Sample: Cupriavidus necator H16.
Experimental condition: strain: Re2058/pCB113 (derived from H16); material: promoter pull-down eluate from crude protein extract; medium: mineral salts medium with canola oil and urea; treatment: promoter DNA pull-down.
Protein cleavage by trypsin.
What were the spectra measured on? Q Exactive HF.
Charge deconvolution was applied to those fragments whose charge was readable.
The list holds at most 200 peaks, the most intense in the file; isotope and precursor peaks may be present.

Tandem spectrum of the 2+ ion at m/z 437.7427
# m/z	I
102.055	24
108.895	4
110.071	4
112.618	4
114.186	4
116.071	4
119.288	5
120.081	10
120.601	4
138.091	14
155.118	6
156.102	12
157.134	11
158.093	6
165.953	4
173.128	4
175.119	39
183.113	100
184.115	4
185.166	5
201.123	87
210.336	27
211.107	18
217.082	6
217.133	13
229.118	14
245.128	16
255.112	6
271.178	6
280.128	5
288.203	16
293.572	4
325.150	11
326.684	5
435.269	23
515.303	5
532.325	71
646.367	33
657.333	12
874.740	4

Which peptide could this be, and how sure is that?
EVNPFLR
Reliability: confident, 99%

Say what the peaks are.
- a1, 102.06
- imm(F), 120.08
- y1-NH3, 158.09
- y1, 175.12
- a2, 201.12
- b2-H2O, 211.11
- internal PF-CO, 217.13
- b2, 229.12
- internal PF, 245.13
- y2-NH3, 271.18
- y2, 288.20
- b3-H2O, 325.15
- y3, 435.27
- y4-NH3, 515.30
- y4, 532.33
- y5, 646.37